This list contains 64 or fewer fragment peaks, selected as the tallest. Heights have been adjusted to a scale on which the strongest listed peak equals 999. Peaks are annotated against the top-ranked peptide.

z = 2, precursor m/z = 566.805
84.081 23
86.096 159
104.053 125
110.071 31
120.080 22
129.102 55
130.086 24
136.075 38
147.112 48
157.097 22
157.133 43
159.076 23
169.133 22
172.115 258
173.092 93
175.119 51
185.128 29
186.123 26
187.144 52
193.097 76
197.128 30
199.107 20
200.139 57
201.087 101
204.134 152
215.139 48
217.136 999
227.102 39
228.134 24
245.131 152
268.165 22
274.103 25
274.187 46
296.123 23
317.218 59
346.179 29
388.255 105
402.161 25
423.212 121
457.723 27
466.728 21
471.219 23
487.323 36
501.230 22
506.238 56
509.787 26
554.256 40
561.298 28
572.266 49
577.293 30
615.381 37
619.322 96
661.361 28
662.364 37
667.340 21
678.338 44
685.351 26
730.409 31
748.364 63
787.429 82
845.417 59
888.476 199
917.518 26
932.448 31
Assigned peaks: 147.11 (y1), 204.13 (y2), 317.22 (y3), 388.26 (y4), 487.32 (y5), 615.38 (y6), 730.41 (y7), 787.43 (y8), 888.48 (y9), 245.13 (b2), 346.18 (b3), 129.10 (y1-H2O), 130.09 (y1-NH3), 186.12 (y2-H2O), 217.14 (a2), 157.13 (internal-AI-CO), 159.08 (internal-TG), 185.13 (internal-AI), 187.14 (internal-IT-CO), 197.13 (internal-IT-H2O), 200.14 (internal-QV-CO), 215.14 (internal-IT), 228.13 (internal-QV), 274.10 (internal-TGD), 402.16 (internal-TGDQ), 84.08 (immonium K-NH3), 86.10 (immonium L/I), 104.05 (immonium M)
Leading candidate: MITGDQVAIGK
Confidence in the match: firm
Competing matches: none
Elemental formula: C48H85N13O16S | Backbone bonds with an ion: 9 of 10 | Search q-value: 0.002 | Measured neutral mass: 1131.595 Da | Stretches of unproven order: M1-I2

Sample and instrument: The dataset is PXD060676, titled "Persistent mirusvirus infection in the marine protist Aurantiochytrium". Protein cleavage by trypsin. For these measurements the instrument was Orbitrap Fusion Lumos and fragmentation was done by HCD.